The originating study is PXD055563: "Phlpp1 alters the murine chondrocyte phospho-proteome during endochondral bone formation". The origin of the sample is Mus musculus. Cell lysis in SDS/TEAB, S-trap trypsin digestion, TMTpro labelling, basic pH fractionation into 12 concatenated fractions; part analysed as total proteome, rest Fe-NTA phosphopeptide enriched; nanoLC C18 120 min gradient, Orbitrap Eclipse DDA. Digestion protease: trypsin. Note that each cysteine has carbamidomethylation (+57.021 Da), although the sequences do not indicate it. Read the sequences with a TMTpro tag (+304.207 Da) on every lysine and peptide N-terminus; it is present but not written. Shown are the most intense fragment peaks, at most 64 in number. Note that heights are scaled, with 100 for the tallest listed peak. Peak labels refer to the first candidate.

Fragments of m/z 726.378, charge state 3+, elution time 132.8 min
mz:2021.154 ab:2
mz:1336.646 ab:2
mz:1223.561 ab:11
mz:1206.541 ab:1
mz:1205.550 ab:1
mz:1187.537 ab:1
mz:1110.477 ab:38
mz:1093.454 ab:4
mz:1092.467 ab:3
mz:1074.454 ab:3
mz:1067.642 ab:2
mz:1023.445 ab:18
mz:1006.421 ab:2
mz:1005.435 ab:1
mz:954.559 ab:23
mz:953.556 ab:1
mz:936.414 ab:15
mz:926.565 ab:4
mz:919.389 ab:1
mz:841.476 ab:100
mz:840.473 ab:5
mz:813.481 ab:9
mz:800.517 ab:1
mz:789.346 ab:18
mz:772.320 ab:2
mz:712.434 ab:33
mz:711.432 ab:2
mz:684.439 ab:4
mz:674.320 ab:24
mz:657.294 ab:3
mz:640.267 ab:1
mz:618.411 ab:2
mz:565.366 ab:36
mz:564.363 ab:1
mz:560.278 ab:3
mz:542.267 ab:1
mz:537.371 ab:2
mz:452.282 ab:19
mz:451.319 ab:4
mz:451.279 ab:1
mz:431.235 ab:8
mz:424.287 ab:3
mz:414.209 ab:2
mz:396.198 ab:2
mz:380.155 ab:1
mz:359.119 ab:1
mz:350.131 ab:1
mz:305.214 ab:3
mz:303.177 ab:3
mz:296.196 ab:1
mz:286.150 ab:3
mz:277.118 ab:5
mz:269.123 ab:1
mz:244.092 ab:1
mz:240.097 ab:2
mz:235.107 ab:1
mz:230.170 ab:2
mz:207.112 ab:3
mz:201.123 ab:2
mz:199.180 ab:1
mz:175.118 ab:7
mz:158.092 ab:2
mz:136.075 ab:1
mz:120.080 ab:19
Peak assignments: y1 +R 175.118, y2 +Q 303.177, y3 +Q 431.235, y4 +E 560.278, y5 +N 674.320, y6 +D 789.346, y7 +F 936.414, y8 +S 1023.445, y9 +S 1110.477, y10 +L 1223.561, y11 +I 1336.646, b1 +F 452.282, b2 +L 565.366, b3 +F 712.434, b4 +E 841.476, b5 +I 954.559, b6 +L 1067.642, y1-NH3 158.092, y2-NH3 286.150, y3-NH3 414.209, y4-H2O 542.267, y5-NH3 657.294, y6-NH3 772.320, y7-NH3 919.389, y8-H2O 1005.435, y8-NH3 1006.421, y9-H2O 1092.467, y9-NH3 1093.454, y10-H2O 1205.550, y10-NH3 1206.541, a1 424.287, a2 537.371, a3 684.439, a4 813.481, a5 926.565, internal-LS 201.123, internal-SF-CO 207.112, internal-SF 235.107, internal-NE 244.092, internal-FE 277.118, internal-SFD 350.131, internal-DNE 359.119, immonium F 120.080, intact tag 305.214
Best candidate: FLFEILSSFDNEQQR [0.99]
PTMs: only the fixed ones
Elemental formula: C93[13C]7H150N22[15N]2O30
Calculated mass: 2176.1125 Da
Bonds covered: 14 of 14
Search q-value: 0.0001
Protein match: E3 ubiquitin-protein ligase TRIP12 (Trip12, G5E870)
Taxon: Mus musculus
Order not shown by the fragments: none